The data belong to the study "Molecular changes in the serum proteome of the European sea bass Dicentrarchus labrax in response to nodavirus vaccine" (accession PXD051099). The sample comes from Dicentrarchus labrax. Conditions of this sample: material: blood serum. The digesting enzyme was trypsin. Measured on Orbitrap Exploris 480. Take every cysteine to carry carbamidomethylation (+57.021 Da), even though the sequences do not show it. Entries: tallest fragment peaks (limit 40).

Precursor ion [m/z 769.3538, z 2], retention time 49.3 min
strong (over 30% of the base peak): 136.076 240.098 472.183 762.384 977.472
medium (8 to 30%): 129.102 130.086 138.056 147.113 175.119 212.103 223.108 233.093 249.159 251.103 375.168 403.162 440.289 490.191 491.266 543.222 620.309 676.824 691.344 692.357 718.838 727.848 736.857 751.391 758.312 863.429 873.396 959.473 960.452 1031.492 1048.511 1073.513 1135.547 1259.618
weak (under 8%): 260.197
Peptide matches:
1. (pyro)-QQYSANTAAECAIK (prob. 0.99)
Modified residues: cyclisation to pyroglutamate on the N-terminus
Elemental formula: C64H100N18O24S
Calculated monoisotopic mass: 1536.6879 Da
Precursor error: +3.4 ppm
Intensity explained: 77%
Observed mass: 1536.693 Da
Fragment matches:
129.102  y1-H2O
130.086  y1-NH3
136.076  immonium Y
147.113  y1
212.103  a2
223.108  int YS-CO
233.093  int YS-H2O
240.098  b2
251.103  int YS
260.197  y2
375.168  a3
403.162  b3
472.183  b4-H2O
490.191  b4
491.266  y4
543.222  b5-H2O
620.309  y5
691.344  y6
758.312  b7-H2O
762.384  y7
863.429  y8
960.452  y9-NH3
977.472  y9
1031.492  y10-NH3
1048.511  y10
1135.547  y11